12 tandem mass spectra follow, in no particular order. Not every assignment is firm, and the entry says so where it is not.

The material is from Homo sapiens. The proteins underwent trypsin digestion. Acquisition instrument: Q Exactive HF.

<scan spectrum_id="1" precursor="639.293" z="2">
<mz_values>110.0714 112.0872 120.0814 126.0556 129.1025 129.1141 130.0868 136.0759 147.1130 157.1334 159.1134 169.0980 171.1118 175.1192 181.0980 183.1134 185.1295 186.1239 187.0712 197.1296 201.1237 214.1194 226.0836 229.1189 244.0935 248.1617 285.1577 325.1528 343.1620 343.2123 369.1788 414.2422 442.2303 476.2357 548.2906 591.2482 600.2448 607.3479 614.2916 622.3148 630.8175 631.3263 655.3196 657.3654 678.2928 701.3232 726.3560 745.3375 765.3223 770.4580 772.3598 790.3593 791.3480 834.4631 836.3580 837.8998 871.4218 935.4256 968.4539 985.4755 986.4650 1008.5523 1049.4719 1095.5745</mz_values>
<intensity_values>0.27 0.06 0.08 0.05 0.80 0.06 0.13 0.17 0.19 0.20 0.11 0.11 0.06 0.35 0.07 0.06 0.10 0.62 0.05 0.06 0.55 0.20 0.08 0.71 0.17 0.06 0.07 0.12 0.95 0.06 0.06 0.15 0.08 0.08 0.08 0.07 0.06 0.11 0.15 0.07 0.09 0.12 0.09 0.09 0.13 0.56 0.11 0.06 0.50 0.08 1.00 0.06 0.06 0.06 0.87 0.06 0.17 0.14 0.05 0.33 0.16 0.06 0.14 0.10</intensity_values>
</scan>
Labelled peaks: 175.1192 y1 +R, 678.2928 y6, 765.3223 y7 +S, 836.3580 y8 +A, 935.4256 y9 +V, 1049.4719 y10 +N, 229.1189 b2 +VE, 343.1620 b3 +N, 442.2303 b4 +V, 614.2916 y6-CH4SO, 701.3232 y7-CH4SO, 772.3598 y8-CH4SO, 985.4755 y10-CH4SO, 325.1528 b3-H2O, 201.1237 a2, 285.1577 int. NVA, 112.0872 Imm-R-NH3, 129.1141 Imm-R
Likeliest peptide: VENVASSS(fo)GPM(ox)R
Est. probability: 65%
Could also be: VENVASS(fo)SGPM(ox)R (confidence 15%); VENVASSS(fo)GP(ox)MR (confidence 10%)
The site of the modification is ambiguous.

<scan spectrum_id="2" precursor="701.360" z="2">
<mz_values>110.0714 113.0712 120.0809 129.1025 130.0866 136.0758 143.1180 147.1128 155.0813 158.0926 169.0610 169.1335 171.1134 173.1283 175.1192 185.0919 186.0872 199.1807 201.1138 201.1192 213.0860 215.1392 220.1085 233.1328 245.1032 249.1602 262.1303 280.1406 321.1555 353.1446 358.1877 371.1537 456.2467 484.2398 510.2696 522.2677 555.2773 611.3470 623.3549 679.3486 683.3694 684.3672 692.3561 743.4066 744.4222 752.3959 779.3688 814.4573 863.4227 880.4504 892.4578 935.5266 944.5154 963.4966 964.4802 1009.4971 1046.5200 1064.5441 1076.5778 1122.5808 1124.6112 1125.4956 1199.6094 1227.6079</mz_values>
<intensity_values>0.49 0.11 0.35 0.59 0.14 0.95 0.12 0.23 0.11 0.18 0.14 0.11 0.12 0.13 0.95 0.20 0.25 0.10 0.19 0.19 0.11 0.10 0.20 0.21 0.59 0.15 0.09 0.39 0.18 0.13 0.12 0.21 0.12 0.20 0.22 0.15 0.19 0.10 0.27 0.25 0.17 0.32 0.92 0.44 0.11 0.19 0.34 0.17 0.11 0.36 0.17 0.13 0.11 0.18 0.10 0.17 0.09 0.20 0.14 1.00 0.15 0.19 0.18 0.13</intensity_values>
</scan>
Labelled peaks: none made
Likeliest peptide: unidentified

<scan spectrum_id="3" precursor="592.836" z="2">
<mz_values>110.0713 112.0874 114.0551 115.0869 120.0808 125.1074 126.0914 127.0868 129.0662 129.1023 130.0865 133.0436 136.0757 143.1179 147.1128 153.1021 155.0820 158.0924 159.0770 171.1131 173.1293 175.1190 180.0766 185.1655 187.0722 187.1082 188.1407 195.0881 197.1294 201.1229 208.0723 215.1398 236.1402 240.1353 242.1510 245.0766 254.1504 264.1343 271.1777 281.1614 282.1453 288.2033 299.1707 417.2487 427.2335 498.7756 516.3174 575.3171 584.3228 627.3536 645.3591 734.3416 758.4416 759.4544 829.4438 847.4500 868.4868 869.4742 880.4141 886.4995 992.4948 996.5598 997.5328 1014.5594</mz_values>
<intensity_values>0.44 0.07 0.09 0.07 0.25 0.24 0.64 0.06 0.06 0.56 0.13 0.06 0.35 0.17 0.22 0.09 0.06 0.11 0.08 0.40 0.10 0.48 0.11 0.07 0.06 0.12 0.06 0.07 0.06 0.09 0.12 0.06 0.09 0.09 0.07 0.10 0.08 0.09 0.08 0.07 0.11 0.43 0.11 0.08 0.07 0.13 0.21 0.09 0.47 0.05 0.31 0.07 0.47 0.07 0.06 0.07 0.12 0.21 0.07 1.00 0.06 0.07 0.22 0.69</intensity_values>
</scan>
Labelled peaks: 175.1190 y1 +R, 288.2033 y2 +L, 417.2487 y3 +E, 516.3174 y4 +V, 645.3591 y5 +E, 758.4416 y6 +L, 886.4995 y7 +Q, 1014.5594 y8 +Q, 171.1131 b1 +(ac)-K, 299.1707 b2 +Q, 427.2335 b3 +Q, 158.0924 y1-NH3, 868.4868 y7-H2O, 869.4742 y7-NH3, 997.5328 y8-NH3, 498.7756 y8-H2O^2+, 281.1614 b2-H2O, 282.1453 b2-NH3, 143.1179 a1, 271.1777 a2, 584.3228 precursor-NH3^2+, 242.1510 int. QL, 112.0874 Imm-R-NH3
Likeliest peptide: (ac)-KQQLEVELR
Est. probability: 90%
Mods: acetylation on the N-terminus
Backbone bonds with an ion: 8 of 8
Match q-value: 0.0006

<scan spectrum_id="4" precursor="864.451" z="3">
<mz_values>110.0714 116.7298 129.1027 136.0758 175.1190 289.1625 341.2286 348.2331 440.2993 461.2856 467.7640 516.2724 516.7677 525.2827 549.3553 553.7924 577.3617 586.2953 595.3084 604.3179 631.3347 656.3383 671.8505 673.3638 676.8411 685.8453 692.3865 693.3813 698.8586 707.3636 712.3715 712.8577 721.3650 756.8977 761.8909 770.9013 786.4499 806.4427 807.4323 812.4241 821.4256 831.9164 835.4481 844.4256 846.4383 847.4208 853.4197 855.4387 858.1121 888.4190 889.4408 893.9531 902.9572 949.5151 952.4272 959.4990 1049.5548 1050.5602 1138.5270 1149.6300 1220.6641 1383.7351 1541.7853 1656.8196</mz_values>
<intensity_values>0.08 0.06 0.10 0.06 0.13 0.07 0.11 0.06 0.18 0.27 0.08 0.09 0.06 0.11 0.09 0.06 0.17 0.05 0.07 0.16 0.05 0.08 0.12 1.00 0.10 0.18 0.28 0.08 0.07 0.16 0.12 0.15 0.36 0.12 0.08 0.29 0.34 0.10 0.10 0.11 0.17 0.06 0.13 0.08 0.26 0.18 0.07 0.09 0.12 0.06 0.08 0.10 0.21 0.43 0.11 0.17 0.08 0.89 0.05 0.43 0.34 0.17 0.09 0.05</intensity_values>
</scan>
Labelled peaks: 175.1190 y1 +R, 289.1625 y2 +N, 673.3638 y6, 786.4499 y7 +L, 902.9572 b16^2+, 959.4990 b17^2+ +L, 656.3383 y6-NH3, 893.9531 b16-H2O^2+, 1050.5602 b19-H2O^2+, 858.1121 precursor-H2O^3+
Likeliest peptide: WQKFIPGSEKSQGM(ox)LALSISPNR isolated at M+1
Est. probability: 25%
Could also be: WQKFIP(ox)GSEKSQGMLALSISPNR isolated at M+1 (confidence 10%)
The site of the modification is ambiguous.

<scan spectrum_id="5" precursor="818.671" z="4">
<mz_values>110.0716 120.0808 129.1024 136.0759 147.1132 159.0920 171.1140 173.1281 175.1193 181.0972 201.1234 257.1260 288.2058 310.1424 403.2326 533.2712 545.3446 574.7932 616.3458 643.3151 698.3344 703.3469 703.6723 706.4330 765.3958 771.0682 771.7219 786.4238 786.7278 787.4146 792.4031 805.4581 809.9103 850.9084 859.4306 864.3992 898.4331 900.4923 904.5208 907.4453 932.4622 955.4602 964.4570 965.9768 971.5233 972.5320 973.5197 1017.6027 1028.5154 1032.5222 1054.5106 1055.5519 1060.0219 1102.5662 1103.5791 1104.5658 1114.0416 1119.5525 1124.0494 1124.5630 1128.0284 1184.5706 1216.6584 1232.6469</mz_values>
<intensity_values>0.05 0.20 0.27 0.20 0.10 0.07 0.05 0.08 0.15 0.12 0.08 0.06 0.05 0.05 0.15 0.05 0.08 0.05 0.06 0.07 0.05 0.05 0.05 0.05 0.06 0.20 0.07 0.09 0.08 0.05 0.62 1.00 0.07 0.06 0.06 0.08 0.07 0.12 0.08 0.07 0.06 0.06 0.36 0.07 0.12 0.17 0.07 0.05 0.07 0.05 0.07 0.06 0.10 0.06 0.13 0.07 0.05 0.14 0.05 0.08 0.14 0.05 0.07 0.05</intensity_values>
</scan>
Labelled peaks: 175.1193 y1 +R, 288.2058 y2 +L, 545.3446 y5 +GLS, 805.4581 y7 +PY, 403.2326 y7^2+, 904.5208 y8 +V, 1017.6027 y9 +L, 1055.5519 y20^2+, 201.1234 b2 +VT, 850.9084 b16^2+, 907.4453 b17^2+ +I, 964.4570 b18^2+ +N, 643.3151 b18^3+, 1128.0284 b21^2+ +PTE, 1184.5706 b22^2+ +L, 898.4331 b17-H2O^2+, 955.4602 b18-H2O^2+, 1054.5106 b20-H2O^2+, 173.1281 a2, 171.1140 int. GL, 110.0716 Imm-H, 120.0808 Imm-F, 136.0759 Imm-Y
Likeliest peptide: VTN(deam)NMQRP(ox)GFATHAASINPTELVPYGLSLR
Est. probability: 35%
Could also be: VTNN(deam)M(ox)QRPGFATHAASINPTELVPYGLSLR (confidence 20%); VTN(deam)NM(ox)QRPGFATHAASINPTELVPYGLSLR (confidence 20%); VTNNM(ox)Q(deam)RPGFATHAASINPTELVPYGLSLR (confidence 10%)
The site of the modification is ambiguous.

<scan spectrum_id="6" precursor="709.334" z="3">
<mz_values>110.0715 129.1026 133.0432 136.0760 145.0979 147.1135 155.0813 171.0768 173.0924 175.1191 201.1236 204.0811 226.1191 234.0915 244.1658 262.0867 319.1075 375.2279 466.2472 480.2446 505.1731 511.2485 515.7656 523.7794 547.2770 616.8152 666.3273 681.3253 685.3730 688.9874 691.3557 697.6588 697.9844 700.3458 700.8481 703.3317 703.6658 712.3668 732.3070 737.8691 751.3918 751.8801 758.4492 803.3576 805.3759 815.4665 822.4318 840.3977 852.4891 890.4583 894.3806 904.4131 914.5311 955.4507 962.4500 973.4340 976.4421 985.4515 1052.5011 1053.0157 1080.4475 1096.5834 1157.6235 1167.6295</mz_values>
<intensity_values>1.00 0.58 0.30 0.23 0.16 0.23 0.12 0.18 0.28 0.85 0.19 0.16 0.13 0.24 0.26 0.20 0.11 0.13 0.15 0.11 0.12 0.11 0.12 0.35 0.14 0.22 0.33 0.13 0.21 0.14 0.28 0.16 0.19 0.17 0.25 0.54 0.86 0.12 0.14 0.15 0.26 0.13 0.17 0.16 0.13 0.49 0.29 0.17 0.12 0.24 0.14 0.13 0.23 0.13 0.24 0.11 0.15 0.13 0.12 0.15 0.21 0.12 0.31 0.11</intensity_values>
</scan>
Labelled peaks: none made
Likeliest peptide: not identified

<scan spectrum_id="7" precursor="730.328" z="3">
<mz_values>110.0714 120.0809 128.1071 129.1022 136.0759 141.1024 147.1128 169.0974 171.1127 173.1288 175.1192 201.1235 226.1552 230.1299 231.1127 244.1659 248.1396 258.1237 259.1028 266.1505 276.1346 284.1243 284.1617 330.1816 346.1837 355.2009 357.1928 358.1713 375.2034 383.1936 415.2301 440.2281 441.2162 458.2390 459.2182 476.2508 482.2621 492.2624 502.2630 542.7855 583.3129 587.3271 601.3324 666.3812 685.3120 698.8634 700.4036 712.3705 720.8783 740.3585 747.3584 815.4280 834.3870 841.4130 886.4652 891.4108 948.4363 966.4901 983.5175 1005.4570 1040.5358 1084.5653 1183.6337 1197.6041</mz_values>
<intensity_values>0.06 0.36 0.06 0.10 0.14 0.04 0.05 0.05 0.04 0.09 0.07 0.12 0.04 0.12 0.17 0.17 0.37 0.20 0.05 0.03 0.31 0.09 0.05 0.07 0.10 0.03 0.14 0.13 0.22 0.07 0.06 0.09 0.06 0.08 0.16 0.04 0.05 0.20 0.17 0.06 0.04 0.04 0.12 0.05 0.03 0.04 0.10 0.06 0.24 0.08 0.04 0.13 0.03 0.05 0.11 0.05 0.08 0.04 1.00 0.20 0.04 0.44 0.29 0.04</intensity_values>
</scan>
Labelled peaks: 175.1192 y1 +R, 346.1837 y4 +GGG, 587.3271 y6 +QL, 747.3584 y7 +C(cam), 834.3870 y8 +S, 891.4108 y9 +G, 948.4363 y10 +G, 1005.4570 y11 +G, 284.1617 b2 +(ac)-LQ, 266.1505 b2-H2O, 685.3120 b7-H2O, 128.1071 a1, 120.0809 Imm-F, 136.0759 Imm-Y
Likeliest peptide: (ac)-LQSSSASYGGGFGGGSC(cam)QLGGGR
Est. probability: 40%

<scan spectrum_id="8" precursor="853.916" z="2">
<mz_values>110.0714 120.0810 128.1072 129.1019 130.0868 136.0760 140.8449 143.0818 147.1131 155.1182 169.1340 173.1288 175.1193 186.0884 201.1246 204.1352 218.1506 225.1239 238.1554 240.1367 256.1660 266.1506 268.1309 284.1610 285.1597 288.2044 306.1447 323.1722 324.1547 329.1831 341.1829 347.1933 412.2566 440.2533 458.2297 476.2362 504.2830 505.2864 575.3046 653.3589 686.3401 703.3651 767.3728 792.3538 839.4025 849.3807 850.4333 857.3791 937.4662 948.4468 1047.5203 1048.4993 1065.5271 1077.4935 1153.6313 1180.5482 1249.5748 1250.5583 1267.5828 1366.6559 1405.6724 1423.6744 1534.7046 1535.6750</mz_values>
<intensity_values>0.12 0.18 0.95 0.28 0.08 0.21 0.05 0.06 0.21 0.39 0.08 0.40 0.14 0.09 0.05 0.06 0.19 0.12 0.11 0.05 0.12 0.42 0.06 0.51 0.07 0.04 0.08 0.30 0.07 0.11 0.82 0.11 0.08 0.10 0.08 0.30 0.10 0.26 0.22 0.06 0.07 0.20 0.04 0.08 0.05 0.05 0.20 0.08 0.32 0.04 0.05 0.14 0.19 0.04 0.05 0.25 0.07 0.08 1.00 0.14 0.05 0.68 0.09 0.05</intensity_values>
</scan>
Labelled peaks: 147.1131 y1 +K, 218.1506 y2 +A, 347.1933 y3 +E, 476.2362 y4 +E, 575.3046 y5 +V, 703.3651 y6 +Q, 850.4333 y7 +F, 937.4662 y8 +S, 1065.5271 y9 +Q, 1180.5482 y10 +D, 1267.5828 y11 +S, 1366.6559 y12 +V, 1423.6744 y13 +G, 284.1610 b2 +(ac)-LQ, 341.1829 b3 +G, 440.2533 b4 +V, 129.1019 y1-H2O, 130.0868 y1-NH3, 201.1246 y2-NH3, 329.1831 y3-H2O, 458.2297 y4-H2O, 686.3401 y6-NH3, 1047.5203 y9-H2O, 1048.4993 y9-NH3, 1249.5748 y11-H2O, 1250.5583 y11-NH3, 1405.6724 y13-H2O, 1534.7046 y14-NH3, 266.1506 b2-H2O, 323.1722 b3-H2O, 324.1547 b3-NH3, 128.1072 a1, 256.1660 a2, 412.2566 a4, 186.0884 int. QG, 120.0810 Imm-F
Likeliest peptide: (ac)-LQGVSDQSFQVEEAK
Est. probability: 75%

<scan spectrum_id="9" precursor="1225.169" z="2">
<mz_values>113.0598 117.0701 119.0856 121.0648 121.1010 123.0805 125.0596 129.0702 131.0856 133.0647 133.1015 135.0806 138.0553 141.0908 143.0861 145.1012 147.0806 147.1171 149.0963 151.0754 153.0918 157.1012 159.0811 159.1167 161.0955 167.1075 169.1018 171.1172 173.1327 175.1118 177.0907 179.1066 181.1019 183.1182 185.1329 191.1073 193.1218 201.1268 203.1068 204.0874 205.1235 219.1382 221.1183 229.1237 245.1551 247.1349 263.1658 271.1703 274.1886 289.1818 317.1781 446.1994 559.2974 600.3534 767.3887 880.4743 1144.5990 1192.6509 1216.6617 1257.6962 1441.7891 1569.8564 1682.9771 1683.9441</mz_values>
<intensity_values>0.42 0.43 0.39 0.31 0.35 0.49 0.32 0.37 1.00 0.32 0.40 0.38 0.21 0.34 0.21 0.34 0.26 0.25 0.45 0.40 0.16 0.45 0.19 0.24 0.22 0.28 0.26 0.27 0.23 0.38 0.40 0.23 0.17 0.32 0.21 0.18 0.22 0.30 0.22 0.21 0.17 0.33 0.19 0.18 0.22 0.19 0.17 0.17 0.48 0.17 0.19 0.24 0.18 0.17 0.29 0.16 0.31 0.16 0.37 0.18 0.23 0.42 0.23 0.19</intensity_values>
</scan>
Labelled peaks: none made
Likeliest peptide: unidentified

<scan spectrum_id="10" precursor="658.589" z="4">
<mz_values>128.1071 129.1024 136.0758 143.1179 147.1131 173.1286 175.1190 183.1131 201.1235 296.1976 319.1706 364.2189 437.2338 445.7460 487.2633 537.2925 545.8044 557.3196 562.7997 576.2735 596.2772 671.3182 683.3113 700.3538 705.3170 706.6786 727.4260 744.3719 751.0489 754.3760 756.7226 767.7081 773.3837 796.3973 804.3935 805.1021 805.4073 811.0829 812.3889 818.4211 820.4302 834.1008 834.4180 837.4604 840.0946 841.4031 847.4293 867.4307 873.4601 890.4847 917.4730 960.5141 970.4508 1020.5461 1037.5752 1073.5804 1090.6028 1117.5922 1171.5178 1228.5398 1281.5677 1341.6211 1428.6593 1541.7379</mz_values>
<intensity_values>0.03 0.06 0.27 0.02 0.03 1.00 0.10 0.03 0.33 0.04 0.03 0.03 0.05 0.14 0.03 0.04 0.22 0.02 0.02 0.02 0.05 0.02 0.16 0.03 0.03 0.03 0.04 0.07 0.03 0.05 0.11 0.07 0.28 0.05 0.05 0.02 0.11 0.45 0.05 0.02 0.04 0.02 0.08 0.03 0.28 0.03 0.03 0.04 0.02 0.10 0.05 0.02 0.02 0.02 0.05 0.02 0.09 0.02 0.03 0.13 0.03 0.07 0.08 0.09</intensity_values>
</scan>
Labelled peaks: 175.1190 y1 +R, 319.1706 y3 +GS, 596.2772 y6 +GGY, 683.3113 y7 +S, 796.3973 y8 +I, 867.4307 y9 +A, 1171.5178 y12 +GSC(cam), 1228.5398 y13 +G, 756.7226 y24^3+, 811.0829 y25^3+ +Y, 201.1235 b2 +SL, 183.1131 b2-H2O, 173.1286 a2, 136.0758 Imm-Y
Likeliest peptide: SLYGLGGSKR(me)ISIGGGSC(cam)AISGGYGSR
Est. probability: 30%
Could also be: SLYGLGGSK(me)RISIGGGSC(cam)AISGGYGSR (confidence 5%)
The site of the modification is ambiguous.

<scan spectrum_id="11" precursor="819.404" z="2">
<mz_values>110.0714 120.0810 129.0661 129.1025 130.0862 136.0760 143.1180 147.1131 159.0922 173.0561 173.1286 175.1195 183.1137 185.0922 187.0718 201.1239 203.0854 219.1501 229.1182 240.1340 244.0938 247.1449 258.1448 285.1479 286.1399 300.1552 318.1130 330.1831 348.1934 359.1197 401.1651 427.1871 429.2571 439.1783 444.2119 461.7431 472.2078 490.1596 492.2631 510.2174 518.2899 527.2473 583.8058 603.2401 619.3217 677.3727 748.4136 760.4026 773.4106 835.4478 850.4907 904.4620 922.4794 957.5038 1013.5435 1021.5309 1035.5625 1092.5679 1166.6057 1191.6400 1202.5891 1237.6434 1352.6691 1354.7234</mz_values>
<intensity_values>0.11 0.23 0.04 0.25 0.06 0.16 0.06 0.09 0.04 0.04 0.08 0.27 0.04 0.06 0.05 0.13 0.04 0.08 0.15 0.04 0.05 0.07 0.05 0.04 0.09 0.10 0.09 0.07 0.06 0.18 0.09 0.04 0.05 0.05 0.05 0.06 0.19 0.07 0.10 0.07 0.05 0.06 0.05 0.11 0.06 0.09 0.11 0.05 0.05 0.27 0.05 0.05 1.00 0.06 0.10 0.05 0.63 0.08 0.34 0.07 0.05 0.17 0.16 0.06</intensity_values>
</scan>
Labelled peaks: 175.1195 y1 +R, 492.2631 y4 +SMV, 677.3727 y5 +K(cam), 748.4136 y6 +A, 835.4478 y7 +S, 922.4794 y8 +S, 461.7431 y8^2+, 1035.5625 y9 +I, 518.2899 y9^2+, 1166.6057 y10 +M, 583.8058 y10^2+, 1237.6434 y11 +A, 619.3217 y11^2+, 1352.6691 y12 +D, 173.0561 b2 +GD, 286.1399 b3 +I, 401.1651 b4 +D, 472.2078 b5 +A, 603.2401 b6 +M, 904.4620 y8-H2O, 258.1448 a3, 444.2119 a5, 173.1286 int. IS-CO, 183.1137 int. IS-H2O, 187.0718 int. DA, 201.1239 int. IS, 203.0854 int. AM, 229.1182 int. DI, 300.1552 int. IDA, 318.1130 int. DAM
Likeliest peptide: GDIDAMISSAK(cam)SMVR
Est. probability: 90%
Mods: carbamidomethylation on K11
Backbone bonds with an ion: 11 of 14
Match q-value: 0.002

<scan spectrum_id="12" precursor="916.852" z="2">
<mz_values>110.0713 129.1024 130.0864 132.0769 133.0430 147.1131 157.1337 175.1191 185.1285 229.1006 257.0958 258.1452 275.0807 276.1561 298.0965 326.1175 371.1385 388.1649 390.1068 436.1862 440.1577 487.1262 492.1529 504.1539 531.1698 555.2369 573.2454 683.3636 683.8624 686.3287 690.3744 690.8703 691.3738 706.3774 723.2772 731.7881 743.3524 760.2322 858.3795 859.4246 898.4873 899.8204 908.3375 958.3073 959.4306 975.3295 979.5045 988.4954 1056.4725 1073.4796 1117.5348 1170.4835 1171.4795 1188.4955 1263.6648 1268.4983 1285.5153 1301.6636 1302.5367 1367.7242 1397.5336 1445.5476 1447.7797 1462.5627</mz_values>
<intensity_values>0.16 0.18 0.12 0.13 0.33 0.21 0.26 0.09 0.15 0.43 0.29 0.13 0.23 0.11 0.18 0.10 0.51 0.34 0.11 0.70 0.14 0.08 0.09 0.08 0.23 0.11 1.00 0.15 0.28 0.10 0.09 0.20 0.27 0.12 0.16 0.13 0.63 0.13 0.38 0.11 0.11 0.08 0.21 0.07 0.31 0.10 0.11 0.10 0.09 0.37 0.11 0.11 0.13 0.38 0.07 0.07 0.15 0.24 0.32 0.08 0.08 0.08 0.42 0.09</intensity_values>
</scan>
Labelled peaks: 147.1131 y1 +K, 276.1561 y2 +E, 436.1862 y3 +C(cam), 573.2454 y4 +H, 686.3287 y5 +I, 743.3524 y6 +G, 858.3795 y7 +D, 959.4306 y8 +T, 1073.4796 y9 +N, 1188.4955 y10 +D, 1302.5367 y11 +N, 1462.5627 y12 +C(cam), 731.7881 y12^2+, 257.0958 b2 +C(pyrocam)L, 371.1385 b3 +N, 531.1698 b4 +C(cam), 760.2322 b6 +ND, 975.3295 b8 +NT, 1397.5336 b12, 129.1024 y1-H2O, 130.0864 y1-NH3, 258.1452 y2-H2O, 555.2369 y4-H2O, 1170.4835 y10-H2O, 1171.4795 y10-NH3, 1285.5153 y11-NH3, 1445.5476 y12-NH3, 723.2772 y12-NH3^2+, 958.3073 b8-NH3, 229.1006 a2, 908.3375 precursor-NH3^2+, 275.0807 int. NC(cam), 298.0965 int. HC(cam), 388.1649 int. LNC(cam), 390.1068 int. C(cam)ND, 504.1539 int. NC(cam)ND, 110.0713 Imm-H, 133.0430 Imm-C(cam)
Likeliest peptide: C(pyrocam)LNC(cam)NDNTDGIHC(cam)EK
Est. probability: 75%